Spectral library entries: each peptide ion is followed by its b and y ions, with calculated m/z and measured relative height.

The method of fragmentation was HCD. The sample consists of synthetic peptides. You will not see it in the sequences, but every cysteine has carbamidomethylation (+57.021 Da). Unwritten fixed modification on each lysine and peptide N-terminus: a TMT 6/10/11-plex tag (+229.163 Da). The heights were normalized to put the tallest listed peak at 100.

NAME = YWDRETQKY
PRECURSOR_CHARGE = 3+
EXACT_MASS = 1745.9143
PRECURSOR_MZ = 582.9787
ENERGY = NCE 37
Mass, Intensity, assignment
182.081, 40, y1
393.234, 35, b1
425.724, 8, b4^2
527.298, 63, y6^2
539.339, 62, y2
579.313, 24, b2
604.799, 8, b7^2
667.398, 30, y3
677.851, 27, y8^2
694.340, 100, b3
768.445, 35, y4
897.488, 36, y5
1208.590, 16, b7

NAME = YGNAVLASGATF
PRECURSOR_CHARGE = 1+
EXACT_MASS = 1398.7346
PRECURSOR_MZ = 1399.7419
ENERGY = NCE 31
Mass, Intensity, assignment
267.134, 1, y2
393.234, 11, b1
450.255, 7, b2
564.298, 26, b3
635.335, 67, b4
734.403, 100, b5
847.488, 83, b6
918.525, 56, b7
1005.557, 27, b8
1062.578, 21, b9
1133.615, 23, b10
1234.663, 12, b11

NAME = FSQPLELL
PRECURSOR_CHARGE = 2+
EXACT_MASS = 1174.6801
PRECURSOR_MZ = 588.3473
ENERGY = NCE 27
Mass, Intensity, assignment
132.102, 8, y1
245.186, 44, y2
374.229, 4, y3
377.239, 1, b1
464.271, 2, b2
584.365, 6, y5
592.329, 90, b3
802.466, 25, b5
931.509, 100, b6
1044.593, 7, b7

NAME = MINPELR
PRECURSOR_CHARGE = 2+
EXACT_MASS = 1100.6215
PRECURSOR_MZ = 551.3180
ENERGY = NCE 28
Mass, Intensity, assignment
175.119, 27, y1
288.203, 100, y2
361.211, 12, b1
474.295, 10, b2
514.298, 5, y4
588.338, 30, b3
628.341, 5, y5
741.425, 10, y6
814.433, 69, b5
927.517, 10, b6